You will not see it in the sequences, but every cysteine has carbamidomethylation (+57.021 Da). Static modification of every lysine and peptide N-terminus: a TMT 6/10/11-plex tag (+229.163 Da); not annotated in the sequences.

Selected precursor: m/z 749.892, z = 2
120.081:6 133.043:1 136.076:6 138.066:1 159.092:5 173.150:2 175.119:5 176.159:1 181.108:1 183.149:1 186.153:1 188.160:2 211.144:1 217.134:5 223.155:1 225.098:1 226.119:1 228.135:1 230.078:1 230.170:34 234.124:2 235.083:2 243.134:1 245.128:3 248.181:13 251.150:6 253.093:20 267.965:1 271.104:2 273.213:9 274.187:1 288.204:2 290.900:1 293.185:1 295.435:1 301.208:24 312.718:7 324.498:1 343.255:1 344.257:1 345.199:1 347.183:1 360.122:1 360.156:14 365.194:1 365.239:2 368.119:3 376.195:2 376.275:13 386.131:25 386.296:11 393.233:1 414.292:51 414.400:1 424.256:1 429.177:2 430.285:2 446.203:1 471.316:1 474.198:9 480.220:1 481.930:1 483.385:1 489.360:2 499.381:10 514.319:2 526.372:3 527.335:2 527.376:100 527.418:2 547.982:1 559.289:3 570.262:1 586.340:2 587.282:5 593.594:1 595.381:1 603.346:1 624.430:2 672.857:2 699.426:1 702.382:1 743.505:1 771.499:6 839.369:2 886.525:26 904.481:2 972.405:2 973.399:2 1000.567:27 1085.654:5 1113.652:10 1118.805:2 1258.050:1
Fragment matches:
- imm F, 120.081
- internal-LP-CO, 183.149
- internal-LP, 211.144
- internal-PF-CO, 217.134
- internal-LH-CO, 223.155
- internal-HD-CO, 225.098
- internal-NL, 228.135
- internal-DN, 230.078
- tag ion, 230.170
- internal-PF, 245.128
- internal-LH, 251.150
- internal-HD, 253.093
- a1+, 273.213
- b1+, 301.208
- internal-PFD, 360.156
- internal-NLH, 365.194
- y3-H2O+, 368.119
- y3+, 386.131
- a2+, 386.296
- b2+, 414.292
- y7-H2O++, 429.177
- internal-PFDN, 474.198
- internal-DNLH, 480.220
- a3+, 499.381
- b3+, 527.376
- internal-PFDNL, 587.282
- b4+, 624.430
- a5+, 743.505
- b5+, 771.499
- b6+, 886.525
- y8+, 972.405
- b7+, 1000.567
- a8+, 1085.654
- b8+, 1113.652
Likeliest peptide: ALLPFDNLHDD (near certain)
Cleavages seen: 8 of 10
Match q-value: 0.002
Observed mass: 1497.769 Da
Specificity: one end was not made by the enzyme

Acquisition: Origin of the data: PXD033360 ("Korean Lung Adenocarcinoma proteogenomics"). Sampled organism(s): Homo sapiens. Experimental condition: material: lung tissue; clinical group: never-smoker lung adenocarcinoma without EGFR or ALK alteration; extract: tryptic peptides, high-pH reversed-phase fraction, global proteome; fraction: 19. The protease used was trypsin. Peptides were fragmented with HCD and the spectra were recorded on Q Exactive.